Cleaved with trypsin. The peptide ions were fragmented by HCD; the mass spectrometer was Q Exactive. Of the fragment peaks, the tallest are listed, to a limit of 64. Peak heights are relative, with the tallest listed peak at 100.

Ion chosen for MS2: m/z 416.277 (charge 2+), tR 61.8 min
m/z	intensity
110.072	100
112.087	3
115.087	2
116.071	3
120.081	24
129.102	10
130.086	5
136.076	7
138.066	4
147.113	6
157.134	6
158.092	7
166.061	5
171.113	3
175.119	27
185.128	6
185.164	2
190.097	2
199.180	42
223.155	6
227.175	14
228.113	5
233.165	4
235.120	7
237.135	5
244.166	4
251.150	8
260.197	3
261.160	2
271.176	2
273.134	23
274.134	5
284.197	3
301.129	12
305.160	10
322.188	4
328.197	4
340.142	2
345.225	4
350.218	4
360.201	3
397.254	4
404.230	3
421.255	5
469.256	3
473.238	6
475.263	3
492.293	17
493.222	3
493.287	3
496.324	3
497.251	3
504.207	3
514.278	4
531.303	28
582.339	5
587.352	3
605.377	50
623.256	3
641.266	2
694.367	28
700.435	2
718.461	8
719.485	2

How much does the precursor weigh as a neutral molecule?
Taking the proton mass 1.00728 off the m/z and then multiplying by 2 gives 830.539 Da.

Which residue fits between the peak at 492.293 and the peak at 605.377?
A gap of 113.084 fits leucine or isoleucine (L/I), residue mass 113.084.

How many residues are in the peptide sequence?
Length: 7 residues.

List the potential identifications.
IILAVFR - high, 99%

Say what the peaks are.
112.087 -> immonium R-17, 120.081 -> immonium F, 158.092 -> y1-17, 175.119 -> y1, 199.180 -> a2, 227.175 -> b2, 284.197 -> int(LAV), 305.160 -> y2-17, 322.188 -> y2, 404.230 -> y3-17, 421.255 -> y3, 475.263 -> y4-17, 492.293 -> y4, 605.377 -> y5, 718.461 -> y6

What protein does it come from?
V-type proton ATPase subunit H (VhaSFD, Q9V3J1), residues 263 to 269.

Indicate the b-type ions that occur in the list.
b2.

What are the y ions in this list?
y1, y2, y3, y4, y5 and y6.